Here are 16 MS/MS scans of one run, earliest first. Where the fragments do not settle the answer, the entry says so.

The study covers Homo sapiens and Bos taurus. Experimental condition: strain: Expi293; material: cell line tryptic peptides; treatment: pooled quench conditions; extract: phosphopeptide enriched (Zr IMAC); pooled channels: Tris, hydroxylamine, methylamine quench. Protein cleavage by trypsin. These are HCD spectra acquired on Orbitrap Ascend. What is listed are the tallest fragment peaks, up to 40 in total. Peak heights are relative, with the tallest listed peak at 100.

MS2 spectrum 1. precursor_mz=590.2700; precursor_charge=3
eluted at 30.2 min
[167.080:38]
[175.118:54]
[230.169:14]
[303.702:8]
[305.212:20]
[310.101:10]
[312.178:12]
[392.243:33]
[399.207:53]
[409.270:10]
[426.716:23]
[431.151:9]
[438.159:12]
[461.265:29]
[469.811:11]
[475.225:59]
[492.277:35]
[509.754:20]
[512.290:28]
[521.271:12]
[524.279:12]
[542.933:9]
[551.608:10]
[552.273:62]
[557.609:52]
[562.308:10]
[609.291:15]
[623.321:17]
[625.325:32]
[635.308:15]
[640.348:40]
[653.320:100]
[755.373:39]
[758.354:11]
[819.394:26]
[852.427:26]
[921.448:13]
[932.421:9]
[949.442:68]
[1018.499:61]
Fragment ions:
mz,ion
175.118,y1 +R
312.178,y2 +H
399.207,y3 +S
512.290,y4 +I
640.348,y5 +Q
755.373,y6 +D
852.427,y7 +P
426.716,y7^2
392.243,b1 +[TMTpro]-S
552.273,b2 +C[Carbamidomethyl]
653.320,b3 +T
623.321,y5-17
921.448,y8-98
1018.499,y9-98
509.754,y9-98^2
635.308,b3-18
819.394,b5-98
524.279,a2
625.325,a3
557.609,precursor-98^3
305.212,intact tag
Peptide call: [TMTpro]-SC[Carbamidomethyl]TPS[Phospho]PDQISHR (firm)

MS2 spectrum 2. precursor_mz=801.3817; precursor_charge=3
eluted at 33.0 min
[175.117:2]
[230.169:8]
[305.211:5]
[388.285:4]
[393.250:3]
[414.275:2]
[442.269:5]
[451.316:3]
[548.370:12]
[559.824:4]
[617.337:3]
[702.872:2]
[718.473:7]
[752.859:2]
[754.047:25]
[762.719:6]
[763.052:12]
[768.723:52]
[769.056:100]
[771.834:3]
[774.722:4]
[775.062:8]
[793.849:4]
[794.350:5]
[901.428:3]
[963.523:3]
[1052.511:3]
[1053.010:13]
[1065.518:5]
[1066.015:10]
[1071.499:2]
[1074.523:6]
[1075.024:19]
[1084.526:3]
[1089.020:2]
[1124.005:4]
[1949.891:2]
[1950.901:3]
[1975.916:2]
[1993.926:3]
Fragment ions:
mz,ion
451.316,y1 +K[TMTpro]
548.370,y2 +P
718.473,y4 +GL
559.824,y7^2 +RED
617.337,y8^2 +D
442.269,b1 +[TMTpro]-H
901.428,b5
1071.499,b7-98
793.849,b11-98^2
414.275,a1
768.723,precursor-98^3
305.211,intact tag
769.056,precursor-98^3 M+1
794.350,b11-98^2 M+1
Peptide call: [TMTpro]-HSENETS[Phospho]DREDGLPK[TMTpro] (fair); [TMTpro]-HSENET[Phospho]SDREDGLPK[TMTpro] (speculative)

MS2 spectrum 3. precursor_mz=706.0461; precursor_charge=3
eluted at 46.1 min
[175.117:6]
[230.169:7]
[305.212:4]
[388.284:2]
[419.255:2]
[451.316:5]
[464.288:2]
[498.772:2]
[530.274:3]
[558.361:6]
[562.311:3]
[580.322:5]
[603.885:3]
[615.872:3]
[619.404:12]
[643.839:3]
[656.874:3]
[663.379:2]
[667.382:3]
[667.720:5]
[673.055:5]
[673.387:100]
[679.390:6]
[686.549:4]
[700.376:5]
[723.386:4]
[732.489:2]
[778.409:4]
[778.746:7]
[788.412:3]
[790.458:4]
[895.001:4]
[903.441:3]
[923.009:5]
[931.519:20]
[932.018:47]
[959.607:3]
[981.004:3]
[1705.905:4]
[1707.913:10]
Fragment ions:
mz,ion
451.316,y1 +K[TMTpro]
619.404,y3 +PA
732.489,y4 +I
959.607,y6 +QV
558.361,y7^2 +R
615.872,y8^2 +D
419.255,b1 +[TMTpro]-N
788.412,b6-98
903.441,b7-98
530.274,b8-98^2
643.839,b10-98^2
673.387,precursor-98^3
700.376,precursor-17^3
305.212,intact tag
Peptide call: [TMTpro]-NATAGS[Phospho]DRQVIPAK[TMTpro] (tentative); [TMTpro]-NAT[Phospho]AGSDRQVIPAK[TMTpro] (tentative)

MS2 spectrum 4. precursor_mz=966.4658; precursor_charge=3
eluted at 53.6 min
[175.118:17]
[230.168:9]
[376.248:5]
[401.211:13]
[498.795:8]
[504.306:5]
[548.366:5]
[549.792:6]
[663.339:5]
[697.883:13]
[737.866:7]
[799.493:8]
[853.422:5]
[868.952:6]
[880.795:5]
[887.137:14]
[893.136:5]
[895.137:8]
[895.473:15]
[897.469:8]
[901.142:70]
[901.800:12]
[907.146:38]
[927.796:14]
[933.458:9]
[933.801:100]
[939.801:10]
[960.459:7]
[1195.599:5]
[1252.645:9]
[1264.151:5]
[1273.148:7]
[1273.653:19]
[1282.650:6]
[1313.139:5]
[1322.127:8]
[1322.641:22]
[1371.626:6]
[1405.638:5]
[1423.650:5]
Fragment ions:
mz,ion
175.118,y1 +R
401.211,y3 +PE
549.792,y9^2
1423.650,y12 +SAS[Phospho]
376.248,b1 +[TMTpro]-A
504.306,b3 +GA
737.866,b12^2
1405.638,y12-18
663.339,y12-98^2
853.422,y16-98^2
498.795,b8-98^2
1313.139,b23-98^2
933.801,precursor-98^3
960.459,precursor-18^3
Peptide call: [TMTpro]-AGAPLGRS[Phospho]PAPDSAS[Phospho]PTRLTEPER (fair); [TMTpro]-AGAPLGRS[Phospho]PAPDS[Phospho]ASPTRLTEPER (speculative)

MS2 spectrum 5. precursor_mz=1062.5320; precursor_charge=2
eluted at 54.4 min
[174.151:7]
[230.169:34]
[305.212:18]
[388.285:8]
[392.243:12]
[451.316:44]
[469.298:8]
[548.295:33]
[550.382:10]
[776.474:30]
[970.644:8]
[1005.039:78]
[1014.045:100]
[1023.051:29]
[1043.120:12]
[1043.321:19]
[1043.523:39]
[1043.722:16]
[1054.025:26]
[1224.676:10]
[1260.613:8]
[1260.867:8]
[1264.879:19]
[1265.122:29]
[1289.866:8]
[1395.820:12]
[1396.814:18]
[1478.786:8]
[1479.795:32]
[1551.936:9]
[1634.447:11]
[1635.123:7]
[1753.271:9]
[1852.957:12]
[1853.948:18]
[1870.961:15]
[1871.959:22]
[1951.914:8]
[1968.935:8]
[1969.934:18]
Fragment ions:
mz,ion
451.316,y1 +K[TMTpro]
550.382,y2 +V
1478.786,y11
392.243,b1 +[TMTpro]-S
548.295,b3-98
1054.025,precursor-17^2
305.212,intact tag
Peptide call: [TMTpro]-SSS[Phospho]PSASLTENEVK[TMTpro] (fair); [TMTpro]-SS[Phospho]SPSASLTENEVK[TMTpro] (speculative)

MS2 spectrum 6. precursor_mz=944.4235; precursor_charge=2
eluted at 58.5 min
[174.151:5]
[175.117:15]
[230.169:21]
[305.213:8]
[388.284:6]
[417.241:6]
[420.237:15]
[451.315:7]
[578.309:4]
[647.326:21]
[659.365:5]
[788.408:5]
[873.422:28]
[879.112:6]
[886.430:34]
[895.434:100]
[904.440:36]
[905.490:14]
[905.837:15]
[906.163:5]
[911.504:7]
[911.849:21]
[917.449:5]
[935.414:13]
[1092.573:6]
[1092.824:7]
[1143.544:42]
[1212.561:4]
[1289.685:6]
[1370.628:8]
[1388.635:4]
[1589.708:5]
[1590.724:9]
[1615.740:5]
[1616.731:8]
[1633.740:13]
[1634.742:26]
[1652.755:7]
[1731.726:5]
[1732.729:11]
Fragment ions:
mz,ion
175.117,y1 +R
417.241,y3 +IE
659.365,y5 +IE
788.408,y6 +E
917.449,y7 +E
1143.544,y9 +PE
420.237,b1 +[TMTpro]-D
578.309,b3 +GT
1212.561,y10-98
1370.628,y12-98
647.326,b4-98
873.422,b6-98
1615.740,b12-98
895.434,precursor-98^2
935.414,precursor-18^2
305.213,intact tag
1616.731,b12-98 M+1
Peptide call: [TMTpro]-DGTS[Phospho]PEEEIEIER (firm)

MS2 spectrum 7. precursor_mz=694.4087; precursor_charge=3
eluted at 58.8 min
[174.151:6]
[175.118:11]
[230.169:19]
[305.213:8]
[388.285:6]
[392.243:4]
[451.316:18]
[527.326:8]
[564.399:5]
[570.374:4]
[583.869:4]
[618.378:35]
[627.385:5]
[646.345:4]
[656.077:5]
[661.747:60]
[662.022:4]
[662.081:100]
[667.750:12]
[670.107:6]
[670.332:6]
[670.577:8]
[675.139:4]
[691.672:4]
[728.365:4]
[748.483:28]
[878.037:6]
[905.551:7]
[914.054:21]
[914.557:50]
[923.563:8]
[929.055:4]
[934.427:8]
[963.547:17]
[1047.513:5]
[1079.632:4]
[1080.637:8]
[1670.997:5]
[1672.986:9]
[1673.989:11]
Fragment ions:
mz,ion
451.316,y1 +K[TMTpro]
564.399,y2 +I
748.483,y4 +PS
392.243,b1 +[TMTpro]-S
527.326,b4^2 +K[TMTpro]TQ
583.869,b5^2 +L
618.378,b6-98^2
661.747,precursor-98^3
305.213,intact tag
662.081,precursor-98^3 M+1
Peptide call: [TMTpro]-SK[TMTpro]TQLS[Phospho]PSIK[TMTpro] (firm)

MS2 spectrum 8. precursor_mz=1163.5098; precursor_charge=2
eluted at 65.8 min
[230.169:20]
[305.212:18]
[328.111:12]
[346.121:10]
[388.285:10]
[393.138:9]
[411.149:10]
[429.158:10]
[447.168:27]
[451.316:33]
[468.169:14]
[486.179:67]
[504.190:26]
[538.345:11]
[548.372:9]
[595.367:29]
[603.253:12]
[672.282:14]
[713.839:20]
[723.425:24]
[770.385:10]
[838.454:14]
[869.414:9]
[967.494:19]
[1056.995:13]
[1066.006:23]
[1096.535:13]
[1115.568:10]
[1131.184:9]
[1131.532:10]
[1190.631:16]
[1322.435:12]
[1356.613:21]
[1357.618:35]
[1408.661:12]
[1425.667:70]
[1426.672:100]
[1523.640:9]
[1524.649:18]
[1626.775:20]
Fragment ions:
mz,ion
451.316,y1 +K[TMTpro]
538.345,y2 +S
595.367,y3 +G
723.425,y4 +Q
838.454,y5 +D
967.494,y6 +E
1096.535,y7 +E
1523.640,y10 +PS[Phospho]Y
346.121,b3 +[Acetyl]-STD
447.168,b4 +T
504.190,b5 +G
603.253,b6 +V
1425.667,y10-98
328.111,b3-18
429.158,b4-18
486.179,b5-18
672.282,b7-18
305.212,intact tag
1426.672,y10-98 M+1
Peptide call: [Acetyl]-STDTGVSLPS[Phospho]YEEDQGSK[TMTpro] (firm)

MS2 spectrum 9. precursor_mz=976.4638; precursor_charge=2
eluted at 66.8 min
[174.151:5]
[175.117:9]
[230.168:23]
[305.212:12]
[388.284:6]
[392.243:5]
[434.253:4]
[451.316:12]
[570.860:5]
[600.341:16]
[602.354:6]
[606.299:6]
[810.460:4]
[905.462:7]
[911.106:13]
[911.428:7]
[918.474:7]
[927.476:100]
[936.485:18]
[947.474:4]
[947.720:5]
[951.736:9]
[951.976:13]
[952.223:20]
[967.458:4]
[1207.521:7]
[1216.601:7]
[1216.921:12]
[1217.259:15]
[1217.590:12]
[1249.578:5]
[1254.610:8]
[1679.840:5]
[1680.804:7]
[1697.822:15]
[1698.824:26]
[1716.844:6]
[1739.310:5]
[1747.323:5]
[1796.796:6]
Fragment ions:
mz,ion
175.117,y1 +R
600.341,y5
392.243,b1 +[TMTpro]-S
810.460,b5
1254.610,b10-98
1679.840,b14-98
927.476,precursor-98^2
967.458,precursor-18^2
305.212,intact tag
Peptide call: [TMTpro]-SFSLASSSNS[Phospho]PISQR (tentative); [TMTpro]-SFSLAS[Phospho]SSNSPISQR (speculative); [TMTpro]-SFSLASS[Phospho]SNSPISQR (speculative); [TMTpro]-SFSLASSS[Phospho]NSPISQR (speculative)

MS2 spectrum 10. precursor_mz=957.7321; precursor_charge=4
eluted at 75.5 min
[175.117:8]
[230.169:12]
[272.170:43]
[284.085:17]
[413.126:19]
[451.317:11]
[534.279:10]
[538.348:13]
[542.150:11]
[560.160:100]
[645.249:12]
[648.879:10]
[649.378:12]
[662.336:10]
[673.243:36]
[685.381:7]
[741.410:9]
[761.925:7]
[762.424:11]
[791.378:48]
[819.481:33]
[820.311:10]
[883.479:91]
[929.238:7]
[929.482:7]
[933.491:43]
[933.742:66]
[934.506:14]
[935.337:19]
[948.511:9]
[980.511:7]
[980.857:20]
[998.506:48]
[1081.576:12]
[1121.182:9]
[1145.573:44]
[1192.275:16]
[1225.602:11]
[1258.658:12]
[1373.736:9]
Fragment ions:
mz,ion
451.317,y1 +K[TMTpro]
534.279,b2 +[TMTpro]-ND
662.336,b3 +Q
791.378,b4 +E
Peptide call: [TMTpro]-NDQEPPPEALDFS[Phospho]DDEK[TMTpro]EK[TMTpro]EAK[TMTpro] (tentative)

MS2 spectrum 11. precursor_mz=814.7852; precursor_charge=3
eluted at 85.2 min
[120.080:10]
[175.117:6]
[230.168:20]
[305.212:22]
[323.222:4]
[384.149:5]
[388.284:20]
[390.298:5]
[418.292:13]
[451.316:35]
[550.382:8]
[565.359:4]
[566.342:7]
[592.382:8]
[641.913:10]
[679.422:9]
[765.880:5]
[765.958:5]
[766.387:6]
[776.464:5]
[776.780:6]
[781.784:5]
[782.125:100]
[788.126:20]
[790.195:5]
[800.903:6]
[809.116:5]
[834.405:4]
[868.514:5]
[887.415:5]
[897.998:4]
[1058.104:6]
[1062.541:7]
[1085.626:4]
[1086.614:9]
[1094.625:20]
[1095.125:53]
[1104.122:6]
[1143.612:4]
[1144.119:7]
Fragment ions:
mz,ion
451.316,y1 +K[TMTpro]
550.382,y2 +V
592.382,y5^2 +SNK[TMTpro]
641.913,y6^2 +V
418.292,b1 +[TMTpro]-L
565.359,b2 +F
1062.541,b7-98
897.998,b11-98^2
390.298,a1
782.125,precursor-98^3
809.116,precursor-17^3
120.080,F immonium
305.212,intact tag
Peptide call: [TMTpro]-LFS[Phospho]QGQDVSNK[TMTpro]VK[TMTpro] (firm)

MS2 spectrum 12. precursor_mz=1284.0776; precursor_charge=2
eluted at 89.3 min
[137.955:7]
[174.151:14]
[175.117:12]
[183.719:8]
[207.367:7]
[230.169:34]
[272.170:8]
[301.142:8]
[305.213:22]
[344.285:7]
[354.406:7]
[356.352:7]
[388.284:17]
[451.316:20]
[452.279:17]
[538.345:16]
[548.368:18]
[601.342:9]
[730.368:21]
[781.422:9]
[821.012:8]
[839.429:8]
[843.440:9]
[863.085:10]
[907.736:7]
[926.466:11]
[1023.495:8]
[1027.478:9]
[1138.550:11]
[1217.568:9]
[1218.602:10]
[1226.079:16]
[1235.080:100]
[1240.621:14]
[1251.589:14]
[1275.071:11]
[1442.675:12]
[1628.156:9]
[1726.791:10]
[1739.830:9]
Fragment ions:
mz,ion
451.316,y1 +K[TMTpro]
538.345,y2 +S
839.429,y5 +GED
926.466,y6 +S
1240.621,y9 +SNL
1442.675,y11 +SD
452.279,b1 +[TMTpro]-F
730.368,b3 +YD
843.440,b4 +L
1235.080,precursor-98^2
1275.071,precursor-18^2
305.213,intact tag
Peptide call: [TMTpro]-FYDLS[Phospho]DSDSNLSGEDSK[TMTpro] (good)

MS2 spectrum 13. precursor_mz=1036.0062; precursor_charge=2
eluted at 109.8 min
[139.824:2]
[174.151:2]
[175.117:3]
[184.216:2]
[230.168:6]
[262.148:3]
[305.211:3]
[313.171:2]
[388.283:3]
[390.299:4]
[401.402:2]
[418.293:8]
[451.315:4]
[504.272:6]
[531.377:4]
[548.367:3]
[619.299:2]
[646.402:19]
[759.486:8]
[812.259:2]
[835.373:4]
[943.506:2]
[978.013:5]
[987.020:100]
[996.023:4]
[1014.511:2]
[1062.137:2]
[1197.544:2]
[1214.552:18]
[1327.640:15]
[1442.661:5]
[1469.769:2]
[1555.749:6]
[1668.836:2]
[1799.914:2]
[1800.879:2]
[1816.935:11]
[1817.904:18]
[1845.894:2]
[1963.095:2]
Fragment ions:
mz,ion
262.148,y2 +RS
504.272,y4 +IE
619.299,y5 +D
835.373,y7 +SE
418.293,b1 +[TMTpro]-L
531.377,b2 +L
646.402,b3 +D
759.486,b4 +L
1214.552,y12-98
1327.640,y13-98
1442.661,y14-98
1555.749,y15-98
1469.769,b12-98
390.299,a1
987.020,precursor-98^2
305.211,intact tag
Peptide call: [TMTpro]-LLDLPAAAS[Phospho]SEDIERS (good)

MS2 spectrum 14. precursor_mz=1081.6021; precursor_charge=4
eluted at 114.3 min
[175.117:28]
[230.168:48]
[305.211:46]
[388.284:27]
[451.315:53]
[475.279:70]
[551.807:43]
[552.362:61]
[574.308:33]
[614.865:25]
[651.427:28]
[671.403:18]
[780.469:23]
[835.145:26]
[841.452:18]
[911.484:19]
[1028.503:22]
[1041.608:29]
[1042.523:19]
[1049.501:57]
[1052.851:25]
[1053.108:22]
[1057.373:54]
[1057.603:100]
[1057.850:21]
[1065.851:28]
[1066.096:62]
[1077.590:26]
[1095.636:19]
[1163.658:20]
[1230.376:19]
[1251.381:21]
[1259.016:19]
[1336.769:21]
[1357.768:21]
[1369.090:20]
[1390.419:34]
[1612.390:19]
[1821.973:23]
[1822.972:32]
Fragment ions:
mz,ion
451.315,y1 +K[TMTpro]
552.362,y2 +T
651.427,y3 +V
780.469,y4 +E
1042.523,y6 +M[Oxidation]D
551.807,b4^2
835.145,b15^3
475.279,b2-98
841.452,b10-17^2
305.211,intact tag
Peptide call: [TMTpro]-TS[Phospho]PK[TMTpro]PAVVETVTTAK[TMTpro]PQQIQALM[Oxidation]DEVTK[TMTpro] (fair); [TMTpro]-T[Phospho]SPK[TMTpro]PAVVETVTTAK[TMTpro]PQQIQALM[Oxidation]DEVTK[TMTpro] (speculative)

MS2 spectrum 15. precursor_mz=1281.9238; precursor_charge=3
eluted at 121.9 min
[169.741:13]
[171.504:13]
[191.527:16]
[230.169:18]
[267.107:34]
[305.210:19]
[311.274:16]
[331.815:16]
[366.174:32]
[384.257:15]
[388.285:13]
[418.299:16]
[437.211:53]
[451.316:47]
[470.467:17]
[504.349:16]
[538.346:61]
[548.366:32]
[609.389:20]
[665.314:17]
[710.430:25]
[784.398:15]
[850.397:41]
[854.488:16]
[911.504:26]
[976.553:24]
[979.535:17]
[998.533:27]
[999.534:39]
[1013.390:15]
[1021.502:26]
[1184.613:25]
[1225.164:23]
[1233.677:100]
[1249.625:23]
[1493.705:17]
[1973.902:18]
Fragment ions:
mz,ion
451.316,y1 +K[TMTpro]
538.346,y2 +S
609.389,y3 +A
710.430,y4 +T
854.488,y6 +GS
911.504,y7 +G
998.533,y8 +S
267.107,b2 +[Acetyl]-SH
366.174,b3 +V
437.211,b4 +A
665.314,b6 +VE
850.397,b8 +NA
305.210,intact tag
Peptide call: [Acetyl]-SHVAVENALGLDQQFAGLDLNS[Phospho]SDNQSGGSTASK[TMTpro] (tentative); [Acetyl]-SHVAVENALGLDQQFAGLDLNSS[Phospho]DNQSGGSTASK[TMTpro] (tentative)

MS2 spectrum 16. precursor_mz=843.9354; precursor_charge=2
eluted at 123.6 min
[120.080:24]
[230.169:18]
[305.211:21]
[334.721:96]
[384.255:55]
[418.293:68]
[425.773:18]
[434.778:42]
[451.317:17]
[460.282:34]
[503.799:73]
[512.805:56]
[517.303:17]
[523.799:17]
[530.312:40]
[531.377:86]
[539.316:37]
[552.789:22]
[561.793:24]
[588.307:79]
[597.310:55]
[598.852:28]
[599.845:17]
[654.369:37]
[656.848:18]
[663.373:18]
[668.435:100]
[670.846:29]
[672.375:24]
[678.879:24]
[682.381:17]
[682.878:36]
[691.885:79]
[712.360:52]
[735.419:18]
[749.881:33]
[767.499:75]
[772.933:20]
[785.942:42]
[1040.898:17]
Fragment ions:
mz,ion
418.293,b1 +[TMTpro]-L
531.377,b2 +I
668.435,b3 +H
767.499,b4 +V
561.793,b7^2 +TS[Phospho]S
597.310,b8^2 +A
670.846,b9^2 +F
749.881,b11^2 +TG
512.805,b7-98^2
552.789,b7-18^2
588.307,b8-18^2
672.375,b10-98^2
712.360,b10-18^2
120.080,F immonium
305.211,intact tag
Peptide call: [TMTpro]-LIHVTS[Phospho]SAFTGLG (tentative); [TMTpro]-LIHVTSS[Phospho]AFTGLG (tentative); [TMTpro]-LIHVT[Phospho]SSAFTGLG (speculative)